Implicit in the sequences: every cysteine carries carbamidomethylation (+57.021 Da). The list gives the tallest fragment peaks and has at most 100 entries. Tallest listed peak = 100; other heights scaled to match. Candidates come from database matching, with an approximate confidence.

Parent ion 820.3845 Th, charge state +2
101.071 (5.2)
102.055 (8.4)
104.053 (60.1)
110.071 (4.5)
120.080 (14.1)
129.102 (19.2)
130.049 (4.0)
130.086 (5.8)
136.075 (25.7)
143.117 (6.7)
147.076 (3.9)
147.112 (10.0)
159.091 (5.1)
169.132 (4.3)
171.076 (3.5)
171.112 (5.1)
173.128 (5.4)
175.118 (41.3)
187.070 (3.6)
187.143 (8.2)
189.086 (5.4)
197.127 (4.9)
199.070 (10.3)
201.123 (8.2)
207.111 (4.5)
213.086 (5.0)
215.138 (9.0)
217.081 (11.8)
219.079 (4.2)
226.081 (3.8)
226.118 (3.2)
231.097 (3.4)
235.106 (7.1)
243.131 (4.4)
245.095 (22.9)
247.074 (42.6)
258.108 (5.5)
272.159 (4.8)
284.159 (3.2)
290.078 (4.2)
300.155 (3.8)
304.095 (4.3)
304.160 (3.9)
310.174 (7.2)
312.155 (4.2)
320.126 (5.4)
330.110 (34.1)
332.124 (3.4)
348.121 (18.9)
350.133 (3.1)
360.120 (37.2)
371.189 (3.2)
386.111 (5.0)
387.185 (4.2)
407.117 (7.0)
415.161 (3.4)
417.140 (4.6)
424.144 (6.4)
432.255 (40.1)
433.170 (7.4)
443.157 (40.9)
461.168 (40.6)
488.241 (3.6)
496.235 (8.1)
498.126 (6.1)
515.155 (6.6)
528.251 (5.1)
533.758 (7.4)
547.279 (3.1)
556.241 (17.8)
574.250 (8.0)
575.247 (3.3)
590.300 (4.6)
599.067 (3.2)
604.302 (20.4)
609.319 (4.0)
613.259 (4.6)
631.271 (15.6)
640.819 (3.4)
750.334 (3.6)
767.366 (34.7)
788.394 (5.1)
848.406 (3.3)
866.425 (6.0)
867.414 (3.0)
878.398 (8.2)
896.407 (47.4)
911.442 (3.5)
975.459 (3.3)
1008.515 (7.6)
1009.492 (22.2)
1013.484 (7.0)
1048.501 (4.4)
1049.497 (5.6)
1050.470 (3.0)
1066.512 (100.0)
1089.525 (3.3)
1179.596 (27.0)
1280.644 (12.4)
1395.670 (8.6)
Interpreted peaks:
* 102.055 = immonium E
* 104.053 = immonium M
* 136.075 = immonium Y
* 143.117 = internal LG-CO
* 171.112 = internal LG
* 175.118 = y1
* 187.143 = internal TL-CO
* 189.086 = internal DT-CO
* 197.127 = internal TL-H2O
* 199.070 = internal DT-H2O
* 215.138 = internal TL
* 217.081 = internal DT
* 219.079 = internal MD-CO
* 243.131 = internal IE
* 245.095 = b2
* 247.074 = internal MD
* 272.159 = internal TLG
* 300.155 = internal GIE
* 304.160 = y2
* 330.110 = internal MDT-H2O
* 332.124 = a3
* 348.121 = internal MDT
* 350.133 = internal EYG
* 360.120 = b3
* 387.185 = internal DTLG
* 432.255 = y3
* 433.170 = a4
* 443.157 = b4-H2O
* 461.168 = b4
* 533.758 = y9^2
* 547.279 = y4
* 556.241 = b5-H2O
* 574.250 = b5
* 590.300 = y10^2
* 604.302 = y5
* 613.259 = b6-H2O
* 631.271 = b6
* 640.819 = y11^2
* 750.334 = y6-NH3
* 767.366 = y6
* 878.398 = y7-H2O
* 896.407 = y7
* 1009.492 = y8
* 1048.501 = y9-H2O
* 1049.497 = y9-H2O+i
* 1066.512 = y9
* 1179.596 = y10
* 1280.644 = y11
* 1395.670 = y12
Putative peptide: (+42.01)-AMDTLGIEYGDKER (99%)
Calculated monoisotopic mass: 1638.7559 Da | Precursor mass error: -0.9 ppm | Bonds covered: 12 of 13 | Protein: Guanine nucleotide-binding protein G(o) subunit alpha (GNAO1, P09471) | Location: 87-100 | Residues the ladder does not order: A1-M2

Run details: Derived from Homo sapiens. Sample details: run type: fraction series; material: post-mortem brain tissue; clinical group: dementia; fraction: ERLIC fraction 11. Digestion was done with trypsin. Precursors were fragmented using HCD.